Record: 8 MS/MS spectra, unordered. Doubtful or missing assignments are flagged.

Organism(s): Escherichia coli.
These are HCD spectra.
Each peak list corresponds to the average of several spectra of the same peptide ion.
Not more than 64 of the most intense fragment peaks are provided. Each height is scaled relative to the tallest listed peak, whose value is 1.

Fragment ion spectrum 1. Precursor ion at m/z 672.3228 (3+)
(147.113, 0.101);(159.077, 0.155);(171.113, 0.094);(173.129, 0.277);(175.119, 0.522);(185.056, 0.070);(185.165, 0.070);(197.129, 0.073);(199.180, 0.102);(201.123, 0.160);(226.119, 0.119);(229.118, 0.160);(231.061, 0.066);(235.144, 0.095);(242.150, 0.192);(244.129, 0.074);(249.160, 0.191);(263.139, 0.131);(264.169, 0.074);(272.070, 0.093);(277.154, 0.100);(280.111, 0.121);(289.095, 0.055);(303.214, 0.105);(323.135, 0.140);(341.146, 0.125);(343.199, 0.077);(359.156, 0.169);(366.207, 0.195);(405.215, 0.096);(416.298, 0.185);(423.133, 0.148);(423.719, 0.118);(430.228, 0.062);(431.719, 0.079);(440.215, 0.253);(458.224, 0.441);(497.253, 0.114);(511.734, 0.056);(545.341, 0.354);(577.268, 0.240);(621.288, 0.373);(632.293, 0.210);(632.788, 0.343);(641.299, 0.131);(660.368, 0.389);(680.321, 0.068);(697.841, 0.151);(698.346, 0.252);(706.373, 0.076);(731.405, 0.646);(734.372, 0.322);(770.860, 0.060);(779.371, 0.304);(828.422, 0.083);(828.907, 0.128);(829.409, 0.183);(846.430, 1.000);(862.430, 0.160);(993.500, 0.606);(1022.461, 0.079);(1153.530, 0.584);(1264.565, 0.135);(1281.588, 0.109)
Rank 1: DDKVYLQC[+57.0215]FDADELKR
Confidence in the match: 99%
Also possible: none close
Protein match: Glycerophosphodiester phosphodiesterase, periplasmic (glpQ, P09394)
Position in protein: 202-217
Stretches of unproven order: none
Peak identities: y1 = 175.119 | y2 = 303.214 | y3 = 416.298 | y4 = 545.341 | y5 = 660.368 | y6 = 731.405 | y6²⁺ = 366.207 | y7 = 846.430 | y7²⁺ = 423.719 | y8 = 993.500 | y8²⁺ = 497.253 | y9 = 1153.530 | y9²⁺ = 577.268 | y10 = 1281.588 | y10²⁺ = 641.299 | y11²⁺ = 697.841 | y12²⁺ = 779.371 | y13²⁺ = 828.907 | b2 = 231.061 | b3 = 359.156 | b4 = 458.224 | b5 = 621.288 | b6 = 734.372 | b7 = 862.430 | b7²⁺ = 431.719 | b8 = 1022.461 | b8²⁺ = 511.734 | y4-H2O²⁺ = 264.169 | y7-H2O = 828.422 | y7-NH3 = 829.409 | y10-NH3 = 1264.565 | y10-H2O²⁺ = 632.293 | y10-NH3²⁺ = 632.788 | y12-NH3²⁺ = 770.860 | b3-H2O = 341.146 | b4-H2O = 440.215 | a4 = 430.228 | a6 = 706.373 | internal-VY-CO = 235.144 | internal-LQ = 242.150 | internal-DK = 244.129 | internal-YL-CO = 249.160 | internal-VY = 263.139 | internal-YL = 277.154 | internal-QC[+57.0215] = 289.095 | internal-DKV = 343.199 | internal-YLQ = 405.215 | internal-C[+57.0215]FD = 423.133 | y11²⁺ M+1 = 698.346

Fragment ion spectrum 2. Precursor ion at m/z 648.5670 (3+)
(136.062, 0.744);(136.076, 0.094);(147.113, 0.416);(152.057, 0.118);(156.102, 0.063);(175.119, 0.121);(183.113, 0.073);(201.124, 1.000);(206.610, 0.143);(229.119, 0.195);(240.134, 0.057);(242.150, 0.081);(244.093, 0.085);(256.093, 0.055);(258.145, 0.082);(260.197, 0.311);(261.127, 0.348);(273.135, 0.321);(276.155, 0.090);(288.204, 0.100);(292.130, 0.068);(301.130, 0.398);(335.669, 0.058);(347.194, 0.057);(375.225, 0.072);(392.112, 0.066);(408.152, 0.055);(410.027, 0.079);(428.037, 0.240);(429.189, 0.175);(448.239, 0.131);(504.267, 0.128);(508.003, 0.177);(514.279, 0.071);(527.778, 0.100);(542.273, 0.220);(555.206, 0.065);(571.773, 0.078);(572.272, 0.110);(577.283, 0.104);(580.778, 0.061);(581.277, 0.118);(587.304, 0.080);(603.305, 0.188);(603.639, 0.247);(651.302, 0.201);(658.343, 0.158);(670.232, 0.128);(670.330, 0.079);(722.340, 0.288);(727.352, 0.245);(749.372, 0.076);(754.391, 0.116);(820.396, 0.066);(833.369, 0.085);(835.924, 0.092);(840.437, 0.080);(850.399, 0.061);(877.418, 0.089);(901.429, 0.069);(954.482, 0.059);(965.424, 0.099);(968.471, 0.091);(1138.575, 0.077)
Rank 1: DIGS[+79.9663]ES[+79.9663]TEDQAM[+15.9949]EDIK
Confidence in the match: 45%
Also possible: DIGSES[+79.9663]T[+79.9663]EDQAM[+15.9949]EDIK (confidence 30%); DIGS[+79.9663]EST[+79.9663]EDQAM[+15.9949]EDIK (confidence 25%)
The doubt is over which residue is modified.
Peak identities for the first candidate: y1 = 147.113 | y2 = 260.197 | y3 = 375.225 | y4 = 504.267 | y5 = 651.302 | y6 = 722.340 | y7 = 850.399 | y8 = 965.424 | b2 = 229.119 | y5-CH4SO = 587.304 | y6-CH4SO = 658.343 | y7-NH3 = 833.369 | y8-CH4SO = 901.429 | a2 = 201.124 | a3 = 258.145 | internal-M[+15.9949]ED = 392.112

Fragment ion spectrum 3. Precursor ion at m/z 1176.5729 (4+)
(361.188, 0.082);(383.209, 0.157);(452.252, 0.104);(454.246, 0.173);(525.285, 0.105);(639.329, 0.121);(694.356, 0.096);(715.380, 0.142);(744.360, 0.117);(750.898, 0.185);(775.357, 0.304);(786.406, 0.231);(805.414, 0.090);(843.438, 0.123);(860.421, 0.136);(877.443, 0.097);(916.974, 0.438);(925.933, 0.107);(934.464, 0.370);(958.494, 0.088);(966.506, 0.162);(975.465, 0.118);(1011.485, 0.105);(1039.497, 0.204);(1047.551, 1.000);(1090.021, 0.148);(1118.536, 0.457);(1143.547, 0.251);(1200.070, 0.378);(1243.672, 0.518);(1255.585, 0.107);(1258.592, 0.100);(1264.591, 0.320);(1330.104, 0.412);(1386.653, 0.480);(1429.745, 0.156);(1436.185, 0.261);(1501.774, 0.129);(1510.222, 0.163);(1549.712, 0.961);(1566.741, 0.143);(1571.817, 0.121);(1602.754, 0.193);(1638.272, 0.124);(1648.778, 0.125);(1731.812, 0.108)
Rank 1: AVHPLTGEEIPVWAANFVLMEYGTGAVMAVPGHDQRDYEFASK
Confidence in the match: 99%
Also possible: none close
Protein match: Leucine--tRNA ligase (leuS, P07813)
Position in protein: 309-351
Stretches of unproven order: A1-E9, P11-V12, G25-A26, M28-A29, P31-D34, Q35-D37, Y38-E39, F40-K43
Peak identities: y4 = 452.252 | y6 = 744.360 | y9 = 1143.547 | y13 = 1549.712 | y13²⁺ = 775.357 | y14 = 1648.778 | y16²⁺ = 925.933 | y17²⁺ = 975.465 | y19²⁺ = 1039.497 | y20²⁺ = 1090.021 | y21²⁺ = 1118.536 | y22²⁺ = 1200.070 | y23²⁺ = 1264.591 | y24²⁺ = 1330.104 | y25²⁺ = 1386.653 | y26²⁺ = 1436.185 | y28²⁺ = 1566.741 | b9 = 934.464 | b10 = 1047.551 | b12 = 1243.672 | b13 = 1429.745 | b13²⁺ = 715.380 | b14²⁺ = 750.898 | b15 = 1571.817 | b16²⁺ = 843.438 | b17²⁺ = 916.974 | b18²⁺ = 966.506 | y23-H2O²⁺ = 1255.585 | internal-NFV = 361.188 | internal-PVW = 383.209 | internal-PVWA = 454.246 | internal-PVWAA = 525.285 | internal-PVWAAN = 639.329

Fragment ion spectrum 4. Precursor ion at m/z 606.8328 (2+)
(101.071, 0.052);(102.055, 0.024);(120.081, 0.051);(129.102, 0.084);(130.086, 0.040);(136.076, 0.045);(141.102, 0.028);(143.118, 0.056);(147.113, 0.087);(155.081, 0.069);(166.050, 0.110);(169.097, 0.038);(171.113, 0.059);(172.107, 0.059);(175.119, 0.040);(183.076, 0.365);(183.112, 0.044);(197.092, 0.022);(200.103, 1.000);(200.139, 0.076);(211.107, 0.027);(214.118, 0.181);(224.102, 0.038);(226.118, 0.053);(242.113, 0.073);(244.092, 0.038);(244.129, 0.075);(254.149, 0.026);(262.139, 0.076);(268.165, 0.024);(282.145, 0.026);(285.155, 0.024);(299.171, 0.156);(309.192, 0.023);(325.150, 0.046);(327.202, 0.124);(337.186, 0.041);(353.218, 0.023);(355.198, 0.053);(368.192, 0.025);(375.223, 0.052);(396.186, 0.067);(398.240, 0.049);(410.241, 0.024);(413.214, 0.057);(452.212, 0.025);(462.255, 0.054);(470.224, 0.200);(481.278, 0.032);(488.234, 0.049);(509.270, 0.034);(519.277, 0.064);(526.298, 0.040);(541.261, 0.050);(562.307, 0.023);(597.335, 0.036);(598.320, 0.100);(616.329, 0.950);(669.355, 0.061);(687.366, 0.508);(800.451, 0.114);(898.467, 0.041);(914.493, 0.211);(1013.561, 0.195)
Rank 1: AQVNIAPGSLDK
Confidence in the match: 99%
Also possible: none close
Protein match: Fe(3+) dicitrate transport protein FecA (fecA, P13036)
Position in protein: 34-45
Stretches of unproven order: A1-Q2
Peak identities: y1 = 147.113 | y2 = 262.139 | y3 = 375.223 | y4 = 462.255 | y5 = 519.277 | y6 = 616.329 | y7 = 687.366 | y8 = 800.451 | y9 = 914.493 | y10 = 1013.561 | b2 = 200.103 | b3 = 299.171 | b4 = 413.214 | b5 = 526.298 | b6 = 597.335 | y1-H2O = 129.102 | y1-NH3 = 130.086 | y2-H2O = 244.129 | y7-H2O = 669.355 | y11-H2O²⁺ = 562.307 | b2-NH3 = 183.076 | b3-NH3 = 282.145 | b4-NH3 = 396.186 | b5-NH3 = 509.270 | a2 = 172.107 | precursor-NH3²⁺ = 598.320 | internal-AP-CO = 141.102 | internal-PG = 155.081 | internal-AP = 169.097 | internal-VN = 214.118 | internal-PGS-H2O = 224.102 | internal-APG = 226.118 | internal-PGS = 242.113 | internal-VNI = 327.202 | internal-PGSL = 355.198 | internal-VNIA = 398.240 | internal-PGSLD = 470.224 | immonium Q = 101.071

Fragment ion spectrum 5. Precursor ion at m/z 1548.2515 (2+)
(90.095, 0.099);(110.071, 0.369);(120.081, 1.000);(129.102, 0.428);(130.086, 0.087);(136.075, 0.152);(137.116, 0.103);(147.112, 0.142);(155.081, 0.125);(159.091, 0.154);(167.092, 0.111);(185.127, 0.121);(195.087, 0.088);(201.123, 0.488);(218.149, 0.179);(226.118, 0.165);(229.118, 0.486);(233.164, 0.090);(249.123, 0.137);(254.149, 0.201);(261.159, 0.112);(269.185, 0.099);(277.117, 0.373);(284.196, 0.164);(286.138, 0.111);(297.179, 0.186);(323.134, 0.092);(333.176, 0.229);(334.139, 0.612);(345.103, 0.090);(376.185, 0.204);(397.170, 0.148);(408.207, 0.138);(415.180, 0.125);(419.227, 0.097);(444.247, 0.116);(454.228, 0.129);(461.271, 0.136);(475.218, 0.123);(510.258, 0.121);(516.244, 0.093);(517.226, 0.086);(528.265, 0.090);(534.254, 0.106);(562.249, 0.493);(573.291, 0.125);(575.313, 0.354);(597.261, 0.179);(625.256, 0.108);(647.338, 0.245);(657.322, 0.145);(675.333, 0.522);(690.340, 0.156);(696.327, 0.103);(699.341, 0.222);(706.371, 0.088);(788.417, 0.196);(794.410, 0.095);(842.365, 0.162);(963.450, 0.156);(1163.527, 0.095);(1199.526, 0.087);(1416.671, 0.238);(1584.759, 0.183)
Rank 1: DLFEGLLVSDLDGHPAPGVAESWDNKDAK
Confidence in the match: 99%
Also possible: none close
Protein match: Periplasmic oligopeptide-binding protein OppA (oppA, P23843)
Position in protein: 68-96
Stretches of unproven order: D1-L2, E4-G5, V8-H14, P15-A16, P17-V19, A20-E21, S22-W23
Peak identities: y1 = 147.112 | y2 = 218.149 | y3 = 333.176 | y4 = 461.271 | y5 = 575.313 | y6 = 690.340 | y8 = 963.450 | y10 = 1163.527 | y13 = 1416.671 | y15 = 1584.759 | b2 = 229.118 | b3 = 376.185 | b5 = 562.249 | b6 = 675.333 | b7 = 788.417 | y1-H2O = 129.102 | y1-NH3 = 130.086 | y4-NH3 = 444.247 | b6-H2O = 657.322 | a2 = 201.123 | a5 = 534.254 | a6 = 647.338 | internal-PG = 155.081 | internal-GH-CO = 167.092 | internal-GH = 195.087 | internal-APG = 226.118 | internal-LF-CO = 233.164 | internal-FE-CO = 249.123 | internal-PGV = 254.149 | internal-LF = 261.159 | internal-FE = 277.117 | internal-GLL = 284.196 | internal-LDG = 286.138 | internal-FEG = 334.139 | internal-PGVAE = 454.228 | immonium H = 110.071 | immonium F = 120.081 | immonium W = 159.091

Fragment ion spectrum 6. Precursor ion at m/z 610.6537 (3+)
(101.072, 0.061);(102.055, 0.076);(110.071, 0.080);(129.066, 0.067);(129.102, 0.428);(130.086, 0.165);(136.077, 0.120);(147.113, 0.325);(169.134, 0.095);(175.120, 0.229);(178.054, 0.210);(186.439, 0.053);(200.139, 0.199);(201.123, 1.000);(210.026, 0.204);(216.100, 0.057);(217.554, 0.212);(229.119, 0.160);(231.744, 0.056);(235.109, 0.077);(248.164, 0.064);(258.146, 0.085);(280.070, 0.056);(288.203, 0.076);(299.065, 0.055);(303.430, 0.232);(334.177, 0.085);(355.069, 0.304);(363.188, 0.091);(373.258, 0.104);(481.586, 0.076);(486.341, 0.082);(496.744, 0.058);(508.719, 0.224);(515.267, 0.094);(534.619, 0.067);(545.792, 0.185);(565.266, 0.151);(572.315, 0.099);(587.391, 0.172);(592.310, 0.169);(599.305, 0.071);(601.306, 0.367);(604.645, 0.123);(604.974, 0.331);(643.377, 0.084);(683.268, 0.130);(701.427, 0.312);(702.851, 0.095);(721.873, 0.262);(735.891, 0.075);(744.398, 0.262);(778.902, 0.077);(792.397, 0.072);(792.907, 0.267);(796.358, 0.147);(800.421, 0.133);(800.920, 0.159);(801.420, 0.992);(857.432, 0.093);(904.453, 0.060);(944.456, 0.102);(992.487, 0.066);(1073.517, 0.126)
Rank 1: DINSDRENGKNTLVVR
Confidence in the match: 99%
Also possible: none close
Protein match: 1,4-dihydroxy-2-naphthoate octaprenyltransferase (menA, P32166)
Position in protein: 204-219
Stretches of unproven order: S4-D5, R6-K10
Peak identities: y1 = 175.120 | y3 = 373.258 | y4 = 486.341 | y5 = 587.391 | y6 = 701.427 | y11²⁺ = 643.377 | y13²⁺ = 744.398 | y14²⁺ = 801.420 | y14³⁺ = 534.619 | y15³⁺ = 572.315 | b2 = 229.119 | b10²⁺ = 565.266 | b14²⁺ = 778.902 | y13-NH3²⁺ = 735.891 | y14-NH3²⁺ = 792.907 | a2 = 201.123 | precursor-H2O³⁺ = 604.645 | precursor-NH3³⁺ = 604.974 | internal-NT = 216.100 | immonium E = 102.055

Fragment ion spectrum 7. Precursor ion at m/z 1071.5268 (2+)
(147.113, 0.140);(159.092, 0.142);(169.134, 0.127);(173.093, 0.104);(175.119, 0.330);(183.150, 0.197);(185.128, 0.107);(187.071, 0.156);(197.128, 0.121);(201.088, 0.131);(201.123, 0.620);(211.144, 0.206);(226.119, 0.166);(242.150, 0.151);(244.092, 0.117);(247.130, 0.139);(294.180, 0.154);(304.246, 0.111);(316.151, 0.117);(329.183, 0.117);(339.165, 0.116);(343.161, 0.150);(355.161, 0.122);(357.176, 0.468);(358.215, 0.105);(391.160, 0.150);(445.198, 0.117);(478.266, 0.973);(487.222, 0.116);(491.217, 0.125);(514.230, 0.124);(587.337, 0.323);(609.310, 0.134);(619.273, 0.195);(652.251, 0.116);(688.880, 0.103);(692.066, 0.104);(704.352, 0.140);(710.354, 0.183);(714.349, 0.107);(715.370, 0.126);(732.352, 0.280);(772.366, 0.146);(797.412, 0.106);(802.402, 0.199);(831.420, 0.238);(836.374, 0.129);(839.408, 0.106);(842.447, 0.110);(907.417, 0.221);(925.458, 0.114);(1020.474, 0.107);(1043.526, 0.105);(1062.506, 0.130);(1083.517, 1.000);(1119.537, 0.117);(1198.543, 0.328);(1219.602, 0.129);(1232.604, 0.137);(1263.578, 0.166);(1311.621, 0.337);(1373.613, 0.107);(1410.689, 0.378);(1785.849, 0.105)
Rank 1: DLQFDIVLDPFETMPSFK
Confidence in the match: 99%
Also possible: none close
Protein match: Putative lipopolysaccharide heptosyltransferase 4 (waaU, P27242)
Position in protein: 113-130
Stretches of unproven order: D1-Q3, F4-D5, P10-F11, P15-S16
Peak identities: y1 = 147.113 | y2 = 294.180 | y4 = 478.266 | y5 = 609.310 | y6 = 710.354 | y7 = 839.408 | y9 = 1083.517 | y10 = 1198.543 | y11 = 1311.621 | y12 = 1410.689 | y15 = 1785.849 | b3 = 357.176 | b5 = 619.273 | b6 = 732.352 | b7 = 831.420 | b3-H2O = 339.165 | b4-NH3 = 487.222 | b6-H2O = 714.349 | a2 = 201.123 | a3 = 329.183 | a6 = 704.352 | precursor-H2O²⁺ = 1062.506 | internal-LQ = 242.150 | internal-QFD = 391.160

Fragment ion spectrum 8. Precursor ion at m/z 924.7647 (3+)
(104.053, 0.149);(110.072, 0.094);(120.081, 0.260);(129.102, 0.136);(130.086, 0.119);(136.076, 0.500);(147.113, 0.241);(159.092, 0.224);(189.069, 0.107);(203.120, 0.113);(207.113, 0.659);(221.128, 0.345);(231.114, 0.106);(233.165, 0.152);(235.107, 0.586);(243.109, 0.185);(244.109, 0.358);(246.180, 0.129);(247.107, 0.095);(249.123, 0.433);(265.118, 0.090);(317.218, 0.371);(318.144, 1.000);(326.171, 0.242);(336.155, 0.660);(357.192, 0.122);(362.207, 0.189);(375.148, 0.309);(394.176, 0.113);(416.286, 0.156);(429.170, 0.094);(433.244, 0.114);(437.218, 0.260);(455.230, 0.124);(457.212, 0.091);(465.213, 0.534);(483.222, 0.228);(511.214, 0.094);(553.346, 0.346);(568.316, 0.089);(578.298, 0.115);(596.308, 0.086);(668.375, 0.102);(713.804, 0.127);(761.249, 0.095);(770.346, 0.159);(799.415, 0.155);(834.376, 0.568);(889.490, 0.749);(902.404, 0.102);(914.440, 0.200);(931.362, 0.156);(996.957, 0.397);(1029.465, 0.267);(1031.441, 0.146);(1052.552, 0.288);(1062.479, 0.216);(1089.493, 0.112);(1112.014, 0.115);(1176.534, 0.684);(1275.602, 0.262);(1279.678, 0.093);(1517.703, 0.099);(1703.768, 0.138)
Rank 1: AYTFIWGMVGENQVFDDMDHVAVK
Confidence in the match: 99%
Also possible: none close
Protein match: 4-deoxy-L-threo-5-hexosulose-uronate ketol-isomerase (kduI, Q46938)
Position in protein: 252-275
Stretches of unproven order: A1-Y2, W6-V9, G10-E11, N12-Q13
Peak identities: y1 = 147.113 | y2 = 246.180 | y3 = 317.218 | y4 = 416.286 | y5 = 553.346 | y6 = 668.375 | y7 = 799.415 | y8 = 914.440 | y9 = 1029.465 | y10 = 1176.534 | y11 = 1275.602 | y13 = 1517.703 | y15 = 1703.768 | b2 = 235.107 | b3 = 336.155 | b4 = 483.222 | b5 = 596.308 | y1-H2O = 129.102 | y1-NH3 = 130.086 | b3-H2O = 318.144 | b4-H2O = 465.213 | b5-H2O = 578.298 | a2 = 207.113 | a4 = 455.230 | a5 = 568.316 | internal-GM = 189.069 | internal-MV-CO = 203.120 | internal-TF-CO = 221.128 | internal-MV = 231.114 | internal-NQ = 243.109 | internal-WG = 244.109 | internal-YT-H2O = 247.107 | internal-TF = 249.123 | internal-YT = 265.118 | internal-IWG = 357.192 | internal-TFI = 362.207 | internal-WGM = 375.148 | internal-GENQ = 429.170 | immonium M = 104.053 | immonium H = 110.072 | immonium F = 120.081 | immonium Y = 136.076 | immonium W = 159.092